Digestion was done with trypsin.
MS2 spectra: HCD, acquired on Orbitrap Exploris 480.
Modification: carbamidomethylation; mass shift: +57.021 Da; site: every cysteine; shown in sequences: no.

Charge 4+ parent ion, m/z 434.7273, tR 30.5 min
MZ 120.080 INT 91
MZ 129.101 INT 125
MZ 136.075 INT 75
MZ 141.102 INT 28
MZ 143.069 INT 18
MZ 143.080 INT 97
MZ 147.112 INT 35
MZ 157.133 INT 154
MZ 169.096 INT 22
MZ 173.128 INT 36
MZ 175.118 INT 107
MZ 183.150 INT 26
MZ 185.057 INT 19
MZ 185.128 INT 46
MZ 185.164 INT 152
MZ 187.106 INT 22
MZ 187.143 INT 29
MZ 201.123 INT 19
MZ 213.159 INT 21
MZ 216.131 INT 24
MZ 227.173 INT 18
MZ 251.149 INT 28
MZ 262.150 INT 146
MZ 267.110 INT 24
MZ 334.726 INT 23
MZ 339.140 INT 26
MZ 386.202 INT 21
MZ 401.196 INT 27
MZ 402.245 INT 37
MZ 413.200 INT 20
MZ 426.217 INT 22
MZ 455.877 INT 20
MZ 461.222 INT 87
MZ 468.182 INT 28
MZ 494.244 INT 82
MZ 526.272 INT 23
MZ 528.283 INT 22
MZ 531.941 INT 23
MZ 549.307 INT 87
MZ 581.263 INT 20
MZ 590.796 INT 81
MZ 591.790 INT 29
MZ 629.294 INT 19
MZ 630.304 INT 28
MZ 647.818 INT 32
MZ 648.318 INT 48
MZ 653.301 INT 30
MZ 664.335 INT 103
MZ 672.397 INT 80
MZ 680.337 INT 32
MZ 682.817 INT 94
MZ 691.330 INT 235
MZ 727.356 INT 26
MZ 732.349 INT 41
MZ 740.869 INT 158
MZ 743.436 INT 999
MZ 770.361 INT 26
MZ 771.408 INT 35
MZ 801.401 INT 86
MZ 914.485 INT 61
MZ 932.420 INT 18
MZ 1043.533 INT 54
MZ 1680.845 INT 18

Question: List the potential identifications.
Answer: AAIVSNHELHDFVQR
Confidence: 99%

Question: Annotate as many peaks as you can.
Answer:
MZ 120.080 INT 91 [immonium F]
MZ 129.101 INT 125 [n/a]
MZ 136.075 INT 75 [n/a]
MZ 141.102 INT 28 [n/a]
MZ 143.069 INT 18 [n/a]
MZ 143.080 INT 97 [b2]
MZ 147.112 INT 35 [n/a]
MZ 157.133 INT 154 [n/a]
MZ 169.096 INT 22 [n/a]
MZ 173.128 INT 36 [n/a]
MZ 175.118 INT 107 [y1]
MZ 183.150 INT 26 [n/a]
MZ 185.057 INT 19 [n/a]
MZ 185.128 INT 46 [n/a]
MZ 185.164 INT 152 [n/a]
MZ 187.106 INT 22 [n/a]
MZ 187.143 INT 29 [n/a]
MZ 201.123 INT 19 [n/a]
MZ 213.159 INT 21 [n/a]
MZ 216.131 INT 24 [n/a]
MZ 227.173 INT 18 [n/a]
MZ 251.149 INT 28 [n/a]
MZ 262.150 INT 146 [n/a]
MZ 267.110 INT 24 [n/a]
MZ 334.726 INT 23 [n/a]
MZ 339.140 INT 26 [int(SNH)]
MZ 386.202 INT 21 [n/a]
MZ 401.196 INT 27 [y6++]
MZ 402.245 INT 37 [y3]
MZ 413.200 INT 20 [n/a]
MZ 426.217 INT 22 [n/a]
MZ 455.877 INT 20 [n/a]
MZ 461.222 INT 87 [y11+++]
MZ 468.182 INT 28 [int(SNHE)]
MZ 494.244 INT 82 [y12+++]
MZ 526.272 INT 23 [n/a]
MZ 528.283 INT 22 [n/a]
MZ 531.941 INT 23 [y13+++]
MZ 549.307 INT 87 [y4]
MZ 581.263 INT 20 [n/a]
MZ 590.796 INT 81 [y9++]
MZ 591.790 INT 29 [n/a]
MZ 629.294 INT 19 [n/a]
MZ 630.304 INT 28 [n/a]
MZ 647.818 INT 32 [y10++]
MZ 648.318 INT 48 [y10++ iso1]
MZ 653.301 INT 30 [n/a]
MZ 664.335 INT 103 [y5]
MZ 672.397 INT 80 [n/a]
MZ 680.337 INT 32 [n/a]
MZ 682.817 INT 94 [y11-NH3++]
MZ 691.330 INT 235 [y11++]
MZ 727.356 INT 26 [n/a]
MZ 732.349 INT 41 [y12-NH3++]
MZ 740.869 INT 158 [y12++]
MZ 743.436 INT 999 [n/a]
MZ 770.361 INT 26 [n/a]
MZ 771.408 INT 35 [n/a]
MZ 801.401 INT 86 [y6]
MZ 914.485 INT 61 [y7]
MZ 932.420 INT 18 [n/a]
MZ 1043.533 INT 54 [y8]
MZ 1680.845 INT 18 [n/a]